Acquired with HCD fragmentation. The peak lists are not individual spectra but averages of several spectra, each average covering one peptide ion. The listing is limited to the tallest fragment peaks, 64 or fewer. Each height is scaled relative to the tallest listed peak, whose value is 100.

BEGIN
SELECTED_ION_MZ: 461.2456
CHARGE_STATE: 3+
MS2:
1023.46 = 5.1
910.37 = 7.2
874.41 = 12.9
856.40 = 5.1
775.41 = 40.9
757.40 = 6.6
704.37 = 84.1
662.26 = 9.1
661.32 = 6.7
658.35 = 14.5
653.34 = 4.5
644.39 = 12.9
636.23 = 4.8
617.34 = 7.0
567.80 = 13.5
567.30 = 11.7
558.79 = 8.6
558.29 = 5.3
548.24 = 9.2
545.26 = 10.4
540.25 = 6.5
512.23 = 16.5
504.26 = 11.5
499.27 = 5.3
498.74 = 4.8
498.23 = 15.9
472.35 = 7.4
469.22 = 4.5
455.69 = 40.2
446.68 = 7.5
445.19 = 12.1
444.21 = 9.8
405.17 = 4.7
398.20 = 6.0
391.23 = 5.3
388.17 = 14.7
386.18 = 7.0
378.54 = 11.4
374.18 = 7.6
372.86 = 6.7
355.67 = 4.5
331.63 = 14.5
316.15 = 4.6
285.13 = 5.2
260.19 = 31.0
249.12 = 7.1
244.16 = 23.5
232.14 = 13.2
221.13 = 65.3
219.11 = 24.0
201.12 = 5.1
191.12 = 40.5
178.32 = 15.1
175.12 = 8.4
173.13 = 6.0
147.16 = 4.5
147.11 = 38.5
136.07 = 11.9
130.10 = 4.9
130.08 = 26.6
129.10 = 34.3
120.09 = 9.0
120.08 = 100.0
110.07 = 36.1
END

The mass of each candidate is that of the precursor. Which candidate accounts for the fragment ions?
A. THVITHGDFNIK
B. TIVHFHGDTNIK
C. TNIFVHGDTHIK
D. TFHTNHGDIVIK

The answer is TFHTNHGDIVIK, option D. The counts of b and y ions that match are 2 for A, 2 for B, 2 for C and 12 for D.

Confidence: 99%
Assignments:
ion	m/z
H immonium	110.07
F immonium	120.08
y1-H2O	129.10
y1-NH3	130.08
y1	147.11
a2	221.13
b2	249.12
y2	260.19
internal-FH	285.13
y10^3+	378.54
b3	386.18
y7^2+	391.23
b8-H2O^2+	446.68
b8^2+	455.69
y4	472.35
b9^2+	512.23
y10-H2O^2+	558.29
y10-NH3^2+	558.79
y10^2+	567.30
y10^2+ iso1	567.80
y6	644.39
b8	910.37
b9	1023.46